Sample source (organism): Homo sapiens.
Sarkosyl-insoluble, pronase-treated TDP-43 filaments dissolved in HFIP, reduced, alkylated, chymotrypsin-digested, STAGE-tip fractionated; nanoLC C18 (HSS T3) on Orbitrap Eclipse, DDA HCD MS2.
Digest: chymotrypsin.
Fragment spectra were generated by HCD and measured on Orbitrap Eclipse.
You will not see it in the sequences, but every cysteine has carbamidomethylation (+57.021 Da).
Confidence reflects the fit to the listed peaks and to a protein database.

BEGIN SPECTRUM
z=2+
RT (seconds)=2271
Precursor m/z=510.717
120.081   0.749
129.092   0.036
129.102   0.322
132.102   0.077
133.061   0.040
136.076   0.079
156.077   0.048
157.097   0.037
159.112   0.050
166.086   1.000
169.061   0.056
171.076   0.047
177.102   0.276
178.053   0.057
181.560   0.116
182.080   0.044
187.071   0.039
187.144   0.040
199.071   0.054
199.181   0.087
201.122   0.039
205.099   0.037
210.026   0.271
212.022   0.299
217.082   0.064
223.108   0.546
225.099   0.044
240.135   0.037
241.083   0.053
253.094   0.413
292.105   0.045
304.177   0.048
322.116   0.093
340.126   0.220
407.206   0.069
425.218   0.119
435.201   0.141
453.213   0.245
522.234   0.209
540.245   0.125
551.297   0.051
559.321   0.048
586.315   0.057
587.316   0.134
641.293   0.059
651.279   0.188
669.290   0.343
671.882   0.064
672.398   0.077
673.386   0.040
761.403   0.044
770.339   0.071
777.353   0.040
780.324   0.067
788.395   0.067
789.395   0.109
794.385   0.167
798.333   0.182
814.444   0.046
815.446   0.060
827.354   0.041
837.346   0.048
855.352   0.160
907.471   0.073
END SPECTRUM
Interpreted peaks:
166.086	y1
223.108	y2
253.094	b2
340.126	b3
453.213	b4
540.245	b5
669.290	b6
798.333	b7
855.352	b8
205.099	y2-H2O
322.116	b3-H2O
435.201	b4-H2O
522.234	b5-H2O
651.279	b6-H2O
780.324	b7-H2O
837.346	b8-H2O
225.099	a2
425.218	a4
641.293	a6
770.339	a7
827.354	a8
169.061	internal EG-H2O
187.071	internal EG
199.071	internal SE-H2O
201.122	internal SI
217.082	internal SE
120.081	Imm-F
Potential peptides:
1. HDSISEEGF [99%]
Chemical formula: C43H61N11O18; Matched intensity: 62%; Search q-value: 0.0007